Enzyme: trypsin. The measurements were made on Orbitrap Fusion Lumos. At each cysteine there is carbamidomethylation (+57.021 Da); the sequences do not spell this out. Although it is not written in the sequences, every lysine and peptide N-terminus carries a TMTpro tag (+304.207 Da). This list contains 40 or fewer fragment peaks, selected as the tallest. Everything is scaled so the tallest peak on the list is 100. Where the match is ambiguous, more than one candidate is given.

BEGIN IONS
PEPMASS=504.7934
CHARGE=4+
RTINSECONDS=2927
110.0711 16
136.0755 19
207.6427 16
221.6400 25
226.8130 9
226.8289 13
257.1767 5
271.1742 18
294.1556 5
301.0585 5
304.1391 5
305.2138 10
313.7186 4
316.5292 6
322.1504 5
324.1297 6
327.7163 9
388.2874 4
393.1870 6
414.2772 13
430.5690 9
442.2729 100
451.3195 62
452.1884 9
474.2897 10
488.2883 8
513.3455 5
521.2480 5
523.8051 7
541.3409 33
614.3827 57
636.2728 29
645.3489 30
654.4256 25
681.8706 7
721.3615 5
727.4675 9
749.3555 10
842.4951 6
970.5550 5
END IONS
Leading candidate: HVLPSHAQDIYK (confidence 99%)
Modified residues: only the fixed ones
Precursor mass error: -0.2 ppm
Intensity explained: 84%
Bonds covered: 9 of 11
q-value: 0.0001
Residues whose order the peaks leave open: P4-H6
Explained peaks: 442.2729 [b1+], 451.3195 [y1+], 614.3827 [y2+], 541.3409 [b2+], 645.3489 [b9++], 636.2728 [int(PSHAQD)], 654.4256 [b3+], 221.6400 [b1++], 136.0755 [immonium Y], 271.1742 [b2++], 110.0711 [immonium H], 414.2772 [a1+], 305.2138 [cleaved tag], 727.4675 [y3+], 430.5690 [b9+++], 452.1884 [int(HAQD)], 327.7163 [b3++], 488.2883 [b6++], 681.8706 [y9++], 523.8051 [b7++], 393.1870 [int(PSHA)], 842.4951 [y4+], 970.5550 [y5+], 304.1391 [int(PSH-H2O)], 521.2480 [int(PSHAQ)], 322.1504 [int(PSH)], 513.3455 [a2+]